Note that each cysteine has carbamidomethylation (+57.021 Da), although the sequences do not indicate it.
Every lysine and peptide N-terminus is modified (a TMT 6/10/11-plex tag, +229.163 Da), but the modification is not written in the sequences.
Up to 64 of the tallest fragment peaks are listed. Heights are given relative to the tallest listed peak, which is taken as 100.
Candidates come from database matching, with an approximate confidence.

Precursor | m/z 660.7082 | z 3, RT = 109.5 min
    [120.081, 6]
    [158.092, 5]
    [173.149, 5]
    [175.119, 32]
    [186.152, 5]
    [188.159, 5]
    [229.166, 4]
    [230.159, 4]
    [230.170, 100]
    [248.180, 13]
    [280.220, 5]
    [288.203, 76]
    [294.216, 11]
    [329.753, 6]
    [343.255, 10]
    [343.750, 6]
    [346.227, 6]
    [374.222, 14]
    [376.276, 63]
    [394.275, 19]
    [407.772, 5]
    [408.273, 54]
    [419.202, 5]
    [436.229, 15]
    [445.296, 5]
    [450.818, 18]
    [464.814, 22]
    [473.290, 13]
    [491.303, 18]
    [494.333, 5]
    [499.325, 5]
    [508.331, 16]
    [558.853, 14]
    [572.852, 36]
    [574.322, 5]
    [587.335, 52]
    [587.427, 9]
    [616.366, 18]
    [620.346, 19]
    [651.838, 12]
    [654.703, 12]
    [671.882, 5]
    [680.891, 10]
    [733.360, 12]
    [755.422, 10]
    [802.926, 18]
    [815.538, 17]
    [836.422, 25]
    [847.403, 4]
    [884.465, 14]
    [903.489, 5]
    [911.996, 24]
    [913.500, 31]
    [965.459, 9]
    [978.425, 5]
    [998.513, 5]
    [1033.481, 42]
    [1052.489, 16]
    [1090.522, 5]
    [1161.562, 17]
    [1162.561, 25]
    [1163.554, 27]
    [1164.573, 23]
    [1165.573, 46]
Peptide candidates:
1) KVELSESEEDK 99%
Modified residues: only the fixed ones; Formula: C77[13C]12H149N16[15N]3O30; Calculated mass: 1979.1031 Da; Intensity explained: 48%; Bond coverage: 10 of 10; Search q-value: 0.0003; From protein: Serine/arginine repetitive matrix protein 1 (SRRM1, Q8IYB3); Species: Homo sapiens; Observed mass: 1979.103 Da; Order not shown by the fragments: none
Ions assigned: y1 = 376.276, y2 = 491.303, y3 = 620.346, y5 = 836.422, y6 = 965.459, y7 = 1052.489, y8 = 1165.573, b1 = 587.427, b1^2 = 294.216, b2^2 = 343.750, b3 = 815.538, b3^2 = 408.273, b4^2 = 464.814, b5^2 = 508.331, b6^2 = 572.852, b7^2 = 616.366, b8^2 = 680.891, b10^2 = 802.926, y2-18 = 473.290, b5-18^2 = 499.325, b8-18^2 = 671.882, prec-18^3 = 654.703, tag ion = 230.170

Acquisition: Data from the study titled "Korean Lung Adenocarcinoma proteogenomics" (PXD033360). Sampled organism(s): Homo sapiens. The sample: material: lung tissue; clinical group: never-smoker lung adenocarcinoma without EGFR or ALK alteration; extract: tryptic peptides, high-pH reversed-phase fraction, global proteome; fraction: 8. The proteins were cleaved with trypsin. The instrument was Q Exactive, and the fragmentation method was HCD.